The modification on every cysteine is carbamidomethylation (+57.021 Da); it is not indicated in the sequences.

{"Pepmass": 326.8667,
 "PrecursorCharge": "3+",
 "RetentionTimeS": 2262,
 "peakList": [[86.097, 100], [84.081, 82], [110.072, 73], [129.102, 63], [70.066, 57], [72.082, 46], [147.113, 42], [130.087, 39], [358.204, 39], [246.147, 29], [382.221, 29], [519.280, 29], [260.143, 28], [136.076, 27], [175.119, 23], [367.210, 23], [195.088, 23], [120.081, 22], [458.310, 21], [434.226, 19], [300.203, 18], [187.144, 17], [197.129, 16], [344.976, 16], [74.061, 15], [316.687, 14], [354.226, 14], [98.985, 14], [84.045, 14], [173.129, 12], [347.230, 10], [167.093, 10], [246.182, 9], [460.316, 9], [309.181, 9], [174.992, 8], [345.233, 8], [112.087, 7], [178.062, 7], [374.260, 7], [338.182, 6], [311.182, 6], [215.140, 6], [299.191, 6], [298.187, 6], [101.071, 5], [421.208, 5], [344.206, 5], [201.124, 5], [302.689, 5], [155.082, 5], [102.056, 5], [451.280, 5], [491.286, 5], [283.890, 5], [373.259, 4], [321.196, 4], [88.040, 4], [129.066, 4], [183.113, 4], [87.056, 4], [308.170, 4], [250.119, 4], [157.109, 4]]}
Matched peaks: P immonium at 70.066; V immonium at 72.082; y1++ at 74.061; K-NH3 immonium at 84.081; L/I immonium at 86.097; GA-CO internal at 101.071; H immonium at 110.072; R-NH3 immonium at 112.087; GA internal at 129.066; y1-H2O at 129.102; y1-NH3 at 130.087; y1 at 147.113; PG internal at 155.082; TV-CO internal at 173.129; TV-H2O internal at 183.113; LT-CO internal at 187.144; LT-H2O internal at 197.129; TV internal at 201.124; LT internal at 215.140; y2 at 246.182; b5++ at 260.143; y5++ at 299.191; b6-NH3++ at 308.170; b3 at 311.182; b6++ at 316.687; parent-NH3+++ at 321.196; y3 at 347.230; a4 at 354.226; b7-H2O++ at 358.204; b7++ at 367.210; b4 at 382.221; y4 at 460.316; a5 at 491.286; b5 at 519.280
What it could be:
#1 RPGAHLTVK 0.99
Calculated monoisotopic mass: 977.5770 Da | Matched intensity: 71% | Bonds covered: 6 of 8 | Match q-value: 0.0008 | Precursor neutral mass: 977.578 Da | Termini: one end was not made by the enzyme

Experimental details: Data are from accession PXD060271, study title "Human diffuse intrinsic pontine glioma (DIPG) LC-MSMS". Sample: Homo sapiens. Cleaved with trypsin. Fragment spectra were generated by HCD and measured on Q Exactive HF.